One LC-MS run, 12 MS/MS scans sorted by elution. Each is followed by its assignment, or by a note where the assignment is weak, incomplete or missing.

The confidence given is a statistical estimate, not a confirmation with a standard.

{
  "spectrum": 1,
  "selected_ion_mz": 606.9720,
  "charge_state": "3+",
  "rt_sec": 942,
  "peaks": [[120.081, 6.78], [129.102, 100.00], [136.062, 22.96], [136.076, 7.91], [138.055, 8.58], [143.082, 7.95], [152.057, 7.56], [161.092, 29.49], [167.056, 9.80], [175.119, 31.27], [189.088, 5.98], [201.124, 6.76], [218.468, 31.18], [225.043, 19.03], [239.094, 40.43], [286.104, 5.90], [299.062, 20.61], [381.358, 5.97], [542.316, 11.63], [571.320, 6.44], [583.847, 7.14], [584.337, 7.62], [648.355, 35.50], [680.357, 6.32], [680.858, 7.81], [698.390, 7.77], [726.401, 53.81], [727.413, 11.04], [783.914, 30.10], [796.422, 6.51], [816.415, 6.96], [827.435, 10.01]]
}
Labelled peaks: y1 175.119 | y5 571.320 | y6 727.413 | y9²⁺ 542.316 | y11²⁺ 680.357 | b2 189.088 | y11-CH4SO²⁺ 648.355 | b3-H2O 286.104 | a2 161.092 | y11²⁺ isotope 680.858
Candidates, best first:
1. TSDGVEM[Oxidation]KVERPVAER | 90%
Mods: oxidation on M7
Explained intensity: 26%
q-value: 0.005
Source protein: E3 ubiquitin ligase complex SCF subunit (AA0117_g4096, A0A177DLI1)
Residues: 16-31
Specificity: one end was not made by the enzyme

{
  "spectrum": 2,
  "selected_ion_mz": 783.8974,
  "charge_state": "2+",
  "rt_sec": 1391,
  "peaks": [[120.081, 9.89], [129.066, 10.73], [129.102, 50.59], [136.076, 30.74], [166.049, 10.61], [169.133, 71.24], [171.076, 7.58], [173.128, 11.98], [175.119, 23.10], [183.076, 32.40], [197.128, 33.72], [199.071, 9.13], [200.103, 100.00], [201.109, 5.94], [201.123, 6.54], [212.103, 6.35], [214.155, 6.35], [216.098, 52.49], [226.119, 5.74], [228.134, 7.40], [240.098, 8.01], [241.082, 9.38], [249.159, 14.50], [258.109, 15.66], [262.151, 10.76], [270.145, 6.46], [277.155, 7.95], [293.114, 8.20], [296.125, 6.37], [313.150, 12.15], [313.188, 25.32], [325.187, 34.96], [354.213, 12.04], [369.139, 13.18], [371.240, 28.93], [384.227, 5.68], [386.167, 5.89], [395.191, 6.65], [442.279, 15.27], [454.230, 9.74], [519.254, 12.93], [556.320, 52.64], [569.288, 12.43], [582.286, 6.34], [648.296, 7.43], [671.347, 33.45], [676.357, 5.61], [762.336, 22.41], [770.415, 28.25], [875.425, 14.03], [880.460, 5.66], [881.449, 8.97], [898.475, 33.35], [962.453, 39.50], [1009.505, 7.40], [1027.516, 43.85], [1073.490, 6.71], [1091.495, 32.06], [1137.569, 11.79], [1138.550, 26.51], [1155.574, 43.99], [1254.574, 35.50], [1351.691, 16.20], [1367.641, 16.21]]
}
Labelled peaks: y1 175.119 | y3 371.240 | y4 442.279 | y5 556.320 | y6 671.347 | y7 770.415 | y8 898.475 | y9 1027.516 | y10 1155.574 | y12 1351.691 | y12²⁺ 676.357 | b2 216.098 | b3 313.150 | y3-NH3 354.213 | y8-H2O 880.460 | y8-NH3 881.449 | y9-H2O 1009.505 | y10-H2O 1137.569 | y10-NH3 1138.550 | y10-H2O²⁺ 569.288 | b2-NH3 199.071 | b3-NH3 296.125 | b4-NH3 395.191 | int. PVQ 325.187 | int. QEQ 386.167 | int. PVQE 454.230 | int. PVQEQ 582.286
Candidates, best first:
1. TNPVQEQVDNAPVR | 99%
Mods: none
Explained intensity: 43%
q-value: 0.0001
Source protein: Uncharacterized protein (AA0117_g12469, A0A177DDF5)
Residues: 34-47
Specificity: one end was not made by the enzyme

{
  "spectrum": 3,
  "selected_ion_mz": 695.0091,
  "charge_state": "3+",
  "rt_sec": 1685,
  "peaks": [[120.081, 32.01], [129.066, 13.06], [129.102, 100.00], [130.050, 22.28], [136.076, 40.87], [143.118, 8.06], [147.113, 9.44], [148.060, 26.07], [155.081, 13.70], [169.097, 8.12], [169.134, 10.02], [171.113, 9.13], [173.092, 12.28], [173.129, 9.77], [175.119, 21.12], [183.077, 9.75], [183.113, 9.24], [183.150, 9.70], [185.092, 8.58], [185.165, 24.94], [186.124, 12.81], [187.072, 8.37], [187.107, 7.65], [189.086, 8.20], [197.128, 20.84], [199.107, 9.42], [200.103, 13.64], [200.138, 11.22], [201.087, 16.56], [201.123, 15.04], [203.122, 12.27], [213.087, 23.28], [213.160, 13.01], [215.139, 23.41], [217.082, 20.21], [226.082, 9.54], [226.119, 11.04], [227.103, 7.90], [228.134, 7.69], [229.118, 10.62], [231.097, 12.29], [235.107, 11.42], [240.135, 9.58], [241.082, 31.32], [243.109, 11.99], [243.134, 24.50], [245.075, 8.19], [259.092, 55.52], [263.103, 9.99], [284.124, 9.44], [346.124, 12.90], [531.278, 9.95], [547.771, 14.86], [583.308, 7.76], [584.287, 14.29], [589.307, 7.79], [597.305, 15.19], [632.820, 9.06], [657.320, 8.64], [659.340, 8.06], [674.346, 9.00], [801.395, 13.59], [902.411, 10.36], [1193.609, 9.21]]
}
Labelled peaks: y1 148.060 | b2 243.109 | b5 584.287 | b10²⁺ 547.771 | b11 1193.609 | b11²⁺ 597.305 | b12²⁺ 632.820 | y1-H2O 130.050 | y2-H2O 259.092 | b2-NH3 226.082 | b13-H2O²⁺ 674.346
Candidates, best first:
1. NQQGRPLQDGVATEAQIEE | 85%
Mods: none
Explained intensity: 20%
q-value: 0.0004
Specificity: one end was not made by the enzyme

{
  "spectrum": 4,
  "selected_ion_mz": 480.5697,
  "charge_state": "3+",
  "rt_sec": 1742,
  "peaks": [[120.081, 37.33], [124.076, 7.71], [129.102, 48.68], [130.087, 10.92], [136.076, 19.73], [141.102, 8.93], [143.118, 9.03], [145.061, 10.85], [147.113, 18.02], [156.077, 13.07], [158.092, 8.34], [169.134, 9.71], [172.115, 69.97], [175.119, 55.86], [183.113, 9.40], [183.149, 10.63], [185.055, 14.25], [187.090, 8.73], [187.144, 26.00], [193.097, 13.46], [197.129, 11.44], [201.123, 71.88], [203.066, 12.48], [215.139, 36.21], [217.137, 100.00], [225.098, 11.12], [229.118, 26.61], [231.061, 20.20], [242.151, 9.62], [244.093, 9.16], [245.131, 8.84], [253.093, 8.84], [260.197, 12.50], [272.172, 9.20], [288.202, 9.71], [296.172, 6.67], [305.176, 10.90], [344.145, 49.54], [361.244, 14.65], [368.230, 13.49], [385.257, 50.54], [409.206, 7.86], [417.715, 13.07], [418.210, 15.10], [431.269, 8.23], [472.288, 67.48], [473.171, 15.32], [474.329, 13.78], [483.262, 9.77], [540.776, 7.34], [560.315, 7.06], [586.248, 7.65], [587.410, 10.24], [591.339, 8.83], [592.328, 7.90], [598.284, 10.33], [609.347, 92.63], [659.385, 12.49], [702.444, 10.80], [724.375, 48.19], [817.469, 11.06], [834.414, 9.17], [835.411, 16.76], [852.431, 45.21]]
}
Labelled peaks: y1 175.119 | y2 288.202 | y3 385.257 | y4 472.288 | y5 609.347 | y5²⁺ 305.176 | y6 724.375 | y7 852.431 | y8²⁺ 483.262 | y9²⁺ 540.776 | y10²⁺ 598.284 | b2 245.131 | y1-NH3 158.092 | y3-NH3 368.230 | y5-H2O 591.339 | y5-NH3 592.328 | y5-H2O²⁺ 296.172 | y7-H2O 834.414 | y7-NH3 835.411 | y7-H2O²⁺ 417.715 | y7-NH3²⁺ 418.210 | a2 217.137 | int. LD-CO 201.123 | int. DD-CO 203.066 | int. HS 225.098 | int. LD 229.118 | int. DD 231.061 | int. IQ 242.151 | int. QD 244.093 | int. DH 253.093 | int. LDD 344.145
Candidates, best first:
1. MLDDIQDHSPLR | 99%
Mods: none
Explained intensity: 61%
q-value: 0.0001
Specificity: one end was not made by the enzyme

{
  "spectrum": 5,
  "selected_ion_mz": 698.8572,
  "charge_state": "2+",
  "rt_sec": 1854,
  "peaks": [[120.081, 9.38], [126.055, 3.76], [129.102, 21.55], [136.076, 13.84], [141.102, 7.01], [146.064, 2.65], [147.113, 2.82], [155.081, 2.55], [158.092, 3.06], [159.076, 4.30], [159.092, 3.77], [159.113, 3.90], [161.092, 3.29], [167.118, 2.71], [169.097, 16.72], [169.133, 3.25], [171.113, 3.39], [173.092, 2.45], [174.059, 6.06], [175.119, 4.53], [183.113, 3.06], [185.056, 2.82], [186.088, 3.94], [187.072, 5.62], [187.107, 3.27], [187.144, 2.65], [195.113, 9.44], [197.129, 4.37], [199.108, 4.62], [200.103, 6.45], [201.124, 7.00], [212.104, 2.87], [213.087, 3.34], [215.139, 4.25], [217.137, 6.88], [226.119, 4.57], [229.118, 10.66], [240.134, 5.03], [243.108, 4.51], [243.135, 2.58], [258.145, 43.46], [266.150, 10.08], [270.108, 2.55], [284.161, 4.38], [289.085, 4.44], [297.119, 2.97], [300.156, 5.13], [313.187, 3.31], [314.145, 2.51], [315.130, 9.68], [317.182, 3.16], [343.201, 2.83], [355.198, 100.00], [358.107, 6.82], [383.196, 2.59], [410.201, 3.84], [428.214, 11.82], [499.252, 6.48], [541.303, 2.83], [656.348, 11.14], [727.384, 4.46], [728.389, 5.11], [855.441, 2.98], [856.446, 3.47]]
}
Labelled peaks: y2 161.092 | y3 258.145 | y4 355.198 | b2 229.118 | b3 300.156 | b4 428.214 | b5 541.303 | y3-H2O 240.134 | b4-H2O 410.201 | a2 201.124 | int. PPA 266.150 | int. AQL 313.187 | int. ANQ 314.145 | int. DAQ 315.130 | int. STPP 383.196
Candidates, best first:
1. IDAQLANQSTPPAA | 99%
Mods: none
Explained intensity: 47%
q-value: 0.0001
Specificity: one end was not made by the enzyme

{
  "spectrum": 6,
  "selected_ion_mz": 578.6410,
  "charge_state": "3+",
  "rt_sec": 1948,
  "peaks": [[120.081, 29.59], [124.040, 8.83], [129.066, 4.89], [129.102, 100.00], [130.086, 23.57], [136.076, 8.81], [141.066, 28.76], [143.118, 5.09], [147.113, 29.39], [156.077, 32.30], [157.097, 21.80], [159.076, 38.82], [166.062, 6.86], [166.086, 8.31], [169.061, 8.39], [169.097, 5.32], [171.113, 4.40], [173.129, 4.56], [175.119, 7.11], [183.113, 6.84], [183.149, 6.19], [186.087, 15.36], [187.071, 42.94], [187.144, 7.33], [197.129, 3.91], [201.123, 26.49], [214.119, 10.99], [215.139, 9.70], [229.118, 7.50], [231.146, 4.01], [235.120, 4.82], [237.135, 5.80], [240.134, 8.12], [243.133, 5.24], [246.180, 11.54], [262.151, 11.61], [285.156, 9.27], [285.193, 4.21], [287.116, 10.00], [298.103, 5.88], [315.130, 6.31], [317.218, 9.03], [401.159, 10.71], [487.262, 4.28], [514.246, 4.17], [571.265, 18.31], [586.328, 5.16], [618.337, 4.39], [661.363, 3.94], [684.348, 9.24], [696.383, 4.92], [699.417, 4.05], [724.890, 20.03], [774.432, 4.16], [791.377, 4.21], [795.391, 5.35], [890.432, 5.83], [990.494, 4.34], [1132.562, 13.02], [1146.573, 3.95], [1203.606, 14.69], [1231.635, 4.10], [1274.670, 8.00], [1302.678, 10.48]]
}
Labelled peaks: y1 147.113 | y2 246.180 | y3 317.218 | y10²⁺ 618.337 | y12²⁺ 696.383 | y13²⁺ 724.890 | y14²⁺ 774.432 | b2 187.071 | y1-H2O 129.102 | y1-NH3 130.086 | b2-H2O 169.061 | a2 159.076 | int. VGG 214.119 | imm. Y 136.076
Candidates, best first:
1. GEVGGVEEYRVIEAVK | 90%
Mods: none
Explained intensity: 41%
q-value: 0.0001
Specificity: one end was not made by the enzyme

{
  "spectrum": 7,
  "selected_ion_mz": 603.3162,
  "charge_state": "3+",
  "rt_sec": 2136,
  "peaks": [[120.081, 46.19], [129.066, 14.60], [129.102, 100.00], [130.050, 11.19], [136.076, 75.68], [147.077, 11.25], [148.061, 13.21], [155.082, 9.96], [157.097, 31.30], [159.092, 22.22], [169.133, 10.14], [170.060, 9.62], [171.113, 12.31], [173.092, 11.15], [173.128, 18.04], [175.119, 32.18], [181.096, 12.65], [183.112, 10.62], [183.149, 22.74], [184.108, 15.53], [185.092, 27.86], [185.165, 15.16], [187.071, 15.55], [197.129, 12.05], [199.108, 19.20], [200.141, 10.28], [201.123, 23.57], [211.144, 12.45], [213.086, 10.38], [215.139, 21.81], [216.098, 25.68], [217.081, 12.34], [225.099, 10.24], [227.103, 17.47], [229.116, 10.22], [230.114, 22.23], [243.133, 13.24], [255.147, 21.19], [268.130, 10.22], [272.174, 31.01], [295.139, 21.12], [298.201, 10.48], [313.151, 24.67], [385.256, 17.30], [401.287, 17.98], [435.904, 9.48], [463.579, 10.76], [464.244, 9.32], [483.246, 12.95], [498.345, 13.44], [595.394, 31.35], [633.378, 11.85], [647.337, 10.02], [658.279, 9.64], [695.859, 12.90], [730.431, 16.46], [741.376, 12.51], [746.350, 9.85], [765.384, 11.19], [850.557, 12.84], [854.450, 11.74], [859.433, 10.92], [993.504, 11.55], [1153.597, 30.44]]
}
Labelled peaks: y8 854.450 | y11 1153.597 | b2 129.066 | b3 230.114 | y2-H2O 171.113
Candidates, best first:
1. GATPSQIGEILRDSHGVA | 80%

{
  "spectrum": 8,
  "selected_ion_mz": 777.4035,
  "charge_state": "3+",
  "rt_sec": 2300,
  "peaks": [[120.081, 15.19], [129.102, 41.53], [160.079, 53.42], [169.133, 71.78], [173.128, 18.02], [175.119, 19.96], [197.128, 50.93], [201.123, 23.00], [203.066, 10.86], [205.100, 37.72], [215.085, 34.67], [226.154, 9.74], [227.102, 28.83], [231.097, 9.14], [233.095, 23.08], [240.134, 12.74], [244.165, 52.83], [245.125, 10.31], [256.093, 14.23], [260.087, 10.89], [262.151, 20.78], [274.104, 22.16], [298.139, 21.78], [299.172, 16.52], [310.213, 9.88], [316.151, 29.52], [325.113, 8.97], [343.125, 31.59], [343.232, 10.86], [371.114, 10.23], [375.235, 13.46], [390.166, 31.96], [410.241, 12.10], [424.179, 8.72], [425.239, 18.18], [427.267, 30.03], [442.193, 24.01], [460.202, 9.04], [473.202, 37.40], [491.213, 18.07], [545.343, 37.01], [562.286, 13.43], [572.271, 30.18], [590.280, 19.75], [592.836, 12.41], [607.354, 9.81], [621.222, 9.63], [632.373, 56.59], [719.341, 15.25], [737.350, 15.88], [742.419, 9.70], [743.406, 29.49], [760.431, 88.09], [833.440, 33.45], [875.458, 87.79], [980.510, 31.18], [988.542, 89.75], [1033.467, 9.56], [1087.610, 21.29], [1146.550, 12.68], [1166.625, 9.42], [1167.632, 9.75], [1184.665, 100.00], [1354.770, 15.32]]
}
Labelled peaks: y1 175.119 | y2 262.151 | y3 375.235 | y5 545.343 | y6 632.373 | y7 760.431 | y8 875.458 | y9 988.542 | y10 1087.610 | y11 1184.665 | y11²⁺ 592.836 | y13 1354.770 | b2 233.095 | b6 621.222 | b10 1033.467 | b11 1146.550 | y2-NH3 245.125 | y7-H2O 742.419 | y7-NH3 743.406 | y11-NH3 1167.632 | b2-H2O 215.085 | a2 205.100 | int. PV-CO 169.133 | int. IS-CO 173.128 | int. PV 197.128 | int. IS 201.123 | int. TE 231.097 | int. ESG-H2O 256.093 | int. SGD 260.087 | int. ESG 274.104 | int. QGL 299.172 | int. LPV 310.213 | int. PVLD 425.239 | int. KQGL 427.267
Candidates, best first:
1. MTESGDVKQGLPVLDQSGLISR | 99%
Mods: none
Explained intensity: 61%
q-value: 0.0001
Specificity: one end was not made by the enzyme

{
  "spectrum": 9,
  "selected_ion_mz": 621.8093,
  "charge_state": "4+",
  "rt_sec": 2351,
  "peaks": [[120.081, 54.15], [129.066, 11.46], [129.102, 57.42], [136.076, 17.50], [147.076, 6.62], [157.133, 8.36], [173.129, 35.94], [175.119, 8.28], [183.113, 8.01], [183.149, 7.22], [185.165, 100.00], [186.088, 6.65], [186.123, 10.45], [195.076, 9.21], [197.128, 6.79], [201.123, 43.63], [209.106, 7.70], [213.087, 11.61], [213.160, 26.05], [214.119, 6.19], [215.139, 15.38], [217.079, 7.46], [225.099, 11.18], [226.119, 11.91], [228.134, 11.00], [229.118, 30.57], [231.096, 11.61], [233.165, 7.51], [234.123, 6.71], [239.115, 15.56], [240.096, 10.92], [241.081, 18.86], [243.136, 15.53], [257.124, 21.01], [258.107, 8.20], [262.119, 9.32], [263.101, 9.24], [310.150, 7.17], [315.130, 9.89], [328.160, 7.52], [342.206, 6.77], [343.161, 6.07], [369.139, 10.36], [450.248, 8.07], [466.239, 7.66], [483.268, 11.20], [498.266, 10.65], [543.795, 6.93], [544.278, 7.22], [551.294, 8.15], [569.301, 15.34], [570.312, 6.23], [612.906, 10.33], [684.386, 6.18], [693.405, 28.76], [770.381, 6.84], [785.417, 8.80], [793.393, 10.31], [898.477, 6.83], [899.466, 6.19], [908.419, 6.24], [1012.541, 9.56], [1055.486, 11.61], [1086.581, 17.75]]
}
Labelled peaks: y2 257.124 | y2²⁺ 129.066 | y3 328.160 | y5 498.266 | y6 569.301 | y8 793.393 | y9 908.419 | y10 1055.486 | y13³⁺ 466.239 | b2 213.160 | b3 342.206 | y2-H2O 239.115 | y3-H2O 310.150 | y6-H2O 551.294 | a2 185.165 | int. DLN 343.161 | imm. F 120.081
Candidates, best first:
1. LVEEQNFDLNKVFDSHAGIAHT | 90%
Mods: none
Explained intensity: 35%
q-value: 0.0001
Specificity: one end was not made by the enzyme

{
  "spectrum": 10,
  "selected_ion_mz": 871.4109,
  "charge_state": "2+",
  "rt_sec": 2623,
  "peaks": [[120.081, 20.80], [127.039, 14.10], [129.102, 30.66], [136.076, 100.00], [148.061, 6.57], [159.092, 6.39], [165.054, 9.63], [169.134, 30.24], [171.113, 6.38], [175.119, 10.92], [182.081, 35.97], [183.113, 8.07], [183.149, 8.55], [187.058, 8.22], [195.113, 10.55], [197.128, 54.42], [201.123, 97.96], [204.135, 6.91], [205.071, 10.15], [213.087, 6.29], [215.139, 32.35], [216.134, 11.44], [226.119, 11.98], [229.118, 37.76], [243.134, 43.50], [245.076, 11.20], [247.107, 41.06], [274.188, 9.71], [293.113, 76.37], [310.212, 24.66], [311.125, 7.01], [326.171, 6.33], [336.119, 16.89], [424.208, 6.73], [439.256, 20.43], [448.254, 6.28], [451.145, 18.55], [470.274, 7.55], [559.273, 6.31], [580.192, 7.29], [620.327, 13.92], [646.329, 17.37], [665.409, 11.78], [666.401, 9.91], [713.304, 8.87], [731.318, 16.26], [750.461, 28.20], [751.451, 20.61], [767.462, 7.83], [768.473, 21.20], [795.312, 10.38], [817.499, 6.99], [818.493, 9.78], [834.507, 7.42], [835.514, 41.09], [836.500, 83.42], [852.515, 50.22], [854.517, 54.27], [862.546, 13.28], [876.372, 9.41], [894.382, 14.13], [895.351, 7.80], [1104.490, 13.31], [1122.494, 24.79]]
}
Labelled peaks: y1 182.081 | y2 311.125 | y3 424.208 | y5 620.327 | b2 229.118 | b10 1122.494 | y2-H2O 293.113 | b10-H2O 1104.490 | a2 201.123 | int. PVI 310.212 | int. YGD 336.119 | int. PVIE 439.256 | int. YGDD 451.145 | imm. Y 136.076
Candidates, best first:
1. DIYGDDESKVPVIEY | 85%
Mods: none
Explained intensity: 36%
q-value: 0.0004
Source protein: Fatty acid synthase subunit beta (AA0117_g9907, A0A177DWF7)
Residues: 1097-1111
Specificity: one end was not made by the enzyme

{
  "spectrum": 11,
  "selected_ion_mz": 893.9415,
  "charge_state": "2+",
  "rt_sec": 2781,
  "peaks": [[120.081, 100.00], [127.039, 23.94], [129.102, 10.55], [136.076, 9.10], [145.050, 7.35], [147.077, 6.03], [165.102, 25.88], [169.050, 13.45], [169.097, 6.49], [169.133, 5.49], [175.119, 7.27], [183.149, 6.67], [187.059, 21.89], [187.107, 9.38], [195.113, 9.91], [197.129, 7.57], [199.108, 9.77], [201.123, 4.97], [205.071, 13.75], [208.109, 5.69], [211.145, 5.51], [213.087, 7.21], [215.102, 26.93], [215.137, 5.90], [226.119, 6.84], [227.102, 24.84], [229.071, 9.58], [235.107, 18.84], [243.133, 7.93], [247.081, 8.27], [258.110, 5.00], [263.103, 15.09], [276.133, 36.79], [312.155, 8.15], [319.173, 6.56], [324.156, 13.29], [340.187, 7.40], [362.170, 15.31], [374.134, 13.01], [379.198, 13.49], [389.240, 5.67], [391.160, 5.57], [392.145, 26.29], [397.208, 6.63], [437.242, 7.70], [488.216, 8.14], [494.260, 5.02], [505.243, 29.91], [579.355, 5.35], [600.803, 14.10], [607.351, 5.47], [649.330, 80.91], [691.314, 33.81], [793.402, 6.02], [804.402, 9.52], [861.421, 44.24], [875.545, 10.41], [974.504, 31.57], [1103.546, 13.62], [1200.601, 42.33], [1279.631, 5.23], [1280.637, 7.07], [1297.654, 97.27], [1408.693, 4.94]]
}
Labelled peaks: y1 175.119 | y3 319.173 | y6 691.314 | y7 804.402 | y8 861.421 | y9 974.504 | y10 1103.546 | y11 1200.601 | y11²⁺ 600.803 | y12 1297.654 | y12²⁺ 649.330 | b2 215.102 | b3 362.170 | y12-H2O 1279.631 | y12-NH3 1280.637 | y13-NH3 1408.693 | a2 187.107 | int. PP 195.113 | int. PE-CO 199.108 | int. EL-CO 215.137 | int. QP 226.119 | int. PE 227.102 | int. DF-CO 235.107 | int. EL 243.133 | int. DF 263.103 | int. FQ 276.133 | int. PPE 324.156 | int. PEL 340.187 | int. DFQ 391.160 | int. PELG 397.208 | int. PPEL 437.242 | int. DFQP 488.216 | int. PPELG 494.260 | imm. F 120.081
Candidates, best first:
1. VDFQPPELGIGEWSGR | 99%
Mods: none
Explained intensity: 69%
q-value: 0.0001
Source protein: Transketolase (AA0117_g10741, A0A177DW17)
Residues: 395-410
Specificity: one end was not made by the enzyme

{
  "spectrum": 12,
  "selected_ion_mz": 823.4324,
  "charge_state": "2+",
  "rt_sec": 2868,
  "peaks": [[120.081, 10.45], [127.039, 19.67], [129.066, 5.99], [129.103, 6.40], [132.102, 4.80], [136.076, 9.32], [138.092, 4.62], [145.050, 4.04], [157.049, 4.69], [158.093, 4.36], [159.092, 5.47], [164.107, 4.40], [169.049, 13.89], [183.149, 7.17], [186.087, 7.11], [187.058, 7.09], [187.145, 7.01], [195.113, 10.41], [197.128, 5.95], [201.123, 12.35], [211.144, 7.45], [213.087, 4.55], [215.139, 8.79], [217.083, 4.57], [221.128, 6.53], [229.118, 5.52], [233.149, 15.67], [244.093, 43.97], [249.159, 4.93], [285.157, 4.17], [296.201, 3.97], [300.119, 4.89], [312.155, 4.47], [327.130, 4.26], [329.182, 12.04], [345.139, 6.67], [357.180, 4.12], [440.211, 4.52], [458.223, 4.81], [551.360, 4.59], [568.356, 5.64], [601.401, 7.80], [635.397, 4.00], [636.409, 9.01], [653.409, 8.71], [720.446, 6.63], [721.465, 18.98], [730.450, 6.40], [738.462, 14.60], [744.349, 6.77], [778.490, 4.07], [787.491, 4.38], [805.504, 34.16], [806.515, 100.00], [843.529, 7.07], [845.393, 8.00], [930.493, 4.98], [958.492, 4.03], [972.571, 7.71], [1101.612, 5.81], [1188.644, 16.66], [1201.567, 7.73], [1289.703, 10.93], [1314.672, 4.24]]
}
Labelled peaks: y1 132.102 | y2 233.149 | y5 601.401 | y6 730.450 | y7 843.529 | y8 972.571 | y9 1101.612 | y10 1188.644 | y11 1289.703 | b2 129.066 | b3 244.093 | b4 357.180 | b5 458.223 | b11 1201.567 | y2-H2O 215.139 | b5-H2O 440.211 | a4 329.182
Candidates, best first:
1. AGDLTSEELERIVTI | 99%
Mods: none
Explained intensity: 28%
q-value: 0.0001
Source protein: 40S ribosomal protein S18 (AA0117_g1070, A0A177DXZ8)
Residues: 58-72
Specificity: one end was not made by the enzyme

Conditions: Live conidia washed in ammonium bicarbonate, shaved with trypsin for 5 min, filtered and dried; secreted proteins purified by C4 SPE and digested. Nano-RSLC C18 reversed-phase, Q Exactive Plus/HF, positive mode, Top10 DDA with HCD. Experimental condition: organism: Alternaria alternata; material: resting conidia. Enzyme: trypsin.